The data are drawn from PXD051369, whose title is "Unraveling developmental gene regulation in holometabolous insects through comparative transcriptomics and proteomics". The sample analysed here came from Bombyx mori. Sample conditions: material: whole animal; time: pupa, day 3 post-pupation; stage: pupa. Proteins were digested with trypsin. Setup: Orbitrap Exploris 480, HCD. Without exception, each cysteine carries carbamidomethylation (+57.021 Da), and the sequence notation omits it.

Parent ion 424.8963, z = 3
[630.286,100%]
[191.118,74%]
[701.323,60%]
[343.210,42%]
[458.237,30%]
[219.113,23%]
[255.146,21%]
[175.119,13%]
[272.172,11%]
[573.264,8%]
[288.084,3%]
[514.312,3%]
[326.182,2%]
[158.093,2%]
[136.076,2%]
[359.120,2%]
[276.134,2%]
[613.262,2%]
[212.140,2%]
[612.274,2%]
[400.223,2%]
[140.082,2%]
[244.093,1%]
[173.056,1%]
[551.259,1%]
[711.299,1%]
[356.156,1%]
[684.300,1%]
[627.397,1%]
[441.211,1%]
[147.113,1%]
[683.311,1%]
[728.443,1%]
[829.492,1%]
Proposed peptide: TPGGMTTLNKPR
Conf.: 90%
Mods: none
Formula: C53H93N17O17S
Monoisotopic mass: 1271.6656 Da
Matched intensity: 13%
Organism: Bombyx mori
Neutral mass: 1271.667 Da
Order not fixed by the main ion series: T1-M5, N9-K10
Labelled peaks:
* 255.15 = y2-17
* 175.12 = y1
* 272.17 = y2
* 514.31 = y4
* 158.09 = y1-17
* 627.40 = y5
* 728.44 = y6
* 829.49 = y7